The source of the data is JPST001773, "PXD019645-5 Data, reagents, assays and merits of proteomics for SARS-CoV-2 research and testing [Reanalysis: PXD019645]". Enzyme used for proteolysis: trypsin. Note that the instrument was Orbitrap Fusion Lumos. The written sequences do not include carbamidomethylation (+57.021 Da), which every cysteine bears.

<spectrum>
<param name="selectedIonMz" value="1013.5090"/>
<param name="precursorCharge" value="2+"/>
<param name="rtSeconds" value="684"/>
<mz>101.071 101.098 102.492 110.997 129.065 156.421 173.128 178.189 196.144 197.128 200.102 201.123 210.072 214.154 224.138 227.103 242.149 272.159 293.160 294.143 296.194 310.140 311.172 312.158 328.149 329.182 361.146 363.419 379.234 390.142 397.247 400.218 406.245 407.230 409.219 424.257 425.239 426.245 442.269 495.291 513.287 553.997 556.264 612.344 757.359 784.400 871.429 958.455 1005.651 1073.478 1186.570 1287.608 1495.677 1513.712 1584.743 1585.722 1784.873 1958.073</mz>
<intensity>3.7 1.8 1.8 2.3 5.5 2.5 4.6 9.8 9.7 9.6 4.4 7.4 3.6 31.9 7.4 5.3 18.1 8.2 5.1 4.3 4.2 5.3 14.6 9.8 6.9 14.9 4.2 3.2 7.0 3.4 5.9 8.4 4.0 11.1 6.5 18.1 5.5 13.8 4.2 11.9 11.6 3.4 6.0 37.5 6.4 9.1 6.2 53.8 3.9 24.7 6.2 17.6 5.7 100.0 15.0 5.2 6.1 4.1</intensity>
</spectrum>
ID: QISLAPETLDSSGDVSPGPR
Match probability: 99%
Mods: none
Elemental formula: C85H140N24O33
Monoisotopic mass: 2025.0015 Da
Backbone bonds with an ion: 13 of 19
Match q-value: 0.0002
Residues whose order the peaks leave open: Q1-I2, P6-E7, G13-D14, P17-R20
Fragment matches: b15 at 1513.712, y10 at 958.455, y6 at 612.344, a2 at 214.154, y11 at 1073.478, b2 at 242.149, b4-H2O at 424.257, y13 at 1287.608, y16 at 1584.743, b3 at 329.182, b3-H2O at 311.172, y4 at 426.245, b5-H2O at 495.291, y5 at 513.287, b3-NH3 at 312.158, y8 at 784.400, int. SLA at 272.159, b2-H2O at 224.138, int. IS at 201.123, int. PET at 328.149, y4-NH3 at 409.219, y15++ at 757.359, y12 at 1186.570, y9 at 871.429, y18 at 1784.873, int. PETLD at 556.264, y15-H2O at 1495.677, b4-NH3 at 425.239, int. PE at 227.103, int. PET-H2O at 310.140, int. IS-CO at 173.128, b4 at 442.269, a1 at 101.071